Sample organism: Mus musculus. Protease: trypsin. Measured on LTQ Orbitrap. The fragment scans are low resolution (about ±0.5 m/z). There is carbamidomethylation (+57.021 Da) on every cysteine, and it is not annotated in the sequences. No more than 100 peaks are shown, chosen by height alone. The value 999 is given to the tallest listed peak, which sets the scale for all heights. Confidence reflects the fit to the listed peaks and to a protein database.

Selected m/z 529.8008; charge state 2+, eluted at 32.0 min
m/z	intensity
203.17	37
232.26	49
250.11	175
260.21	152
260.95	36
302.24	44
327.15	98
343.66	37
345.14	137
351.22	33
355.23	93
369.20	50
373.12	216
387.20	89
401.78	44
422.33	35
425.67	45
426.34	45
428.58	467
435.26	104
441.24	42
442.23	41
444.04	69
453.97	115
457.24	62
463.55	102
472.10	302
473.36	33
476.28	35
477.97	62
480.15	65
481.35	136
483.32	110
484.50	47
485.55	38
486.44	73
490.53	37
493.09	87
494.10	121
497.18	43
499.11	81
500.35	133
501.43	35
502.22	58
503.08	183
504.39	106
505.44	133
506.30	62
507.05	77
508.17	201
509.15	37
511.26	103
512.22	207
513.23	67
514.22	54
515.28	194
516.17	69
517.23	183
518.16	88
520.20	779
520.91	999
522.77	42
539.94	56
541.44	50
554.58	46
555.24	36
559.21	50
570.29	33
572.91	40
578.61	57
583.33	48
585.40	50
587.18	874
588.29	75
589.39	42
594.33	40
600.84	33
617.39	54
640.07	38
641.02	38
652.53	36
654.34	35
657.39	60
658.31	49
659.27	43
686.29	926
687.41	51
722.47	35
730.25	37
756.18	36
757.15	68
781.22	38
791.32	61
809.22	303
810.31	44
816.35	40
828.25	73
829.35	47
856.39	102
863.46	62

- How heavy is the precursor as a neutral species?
  The value is 1057.587 Da, the product of (m/z − 1.00728) and 2.

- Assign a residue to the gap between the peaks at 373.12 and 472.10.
  A difference of 98.98 is observed; it matches valine (V), residue mass 99.07.

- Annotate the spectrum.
  y2 +PK(+6.02) = 250.11, y3 +H = 387.20, y4 +I = 500.35, y5 +S = 587.18, y6 +V = 686.29, y8 +GL = 856.39, y8++ = 428.58, b3 +SDG = 260.21, b4 +L = 373.12, b5 +V = 472.10, b6 +S = 559.21, b8 +IH = 809.22, b4-H2O = 355.23, b7-H2O = 654.34, b8-H2O = 791.32, a4 = 345.14, precursor-H2O++ = 520.91, y4 iso1 = 501.43, y5 iso1 = 588.29, y6 iso1 = 687.41, b8 iso1 = 810.31

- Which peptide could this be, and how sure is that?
  SDGLVSIHPK(+6.02)
Probability: 0.99
Not ruled out: none in contention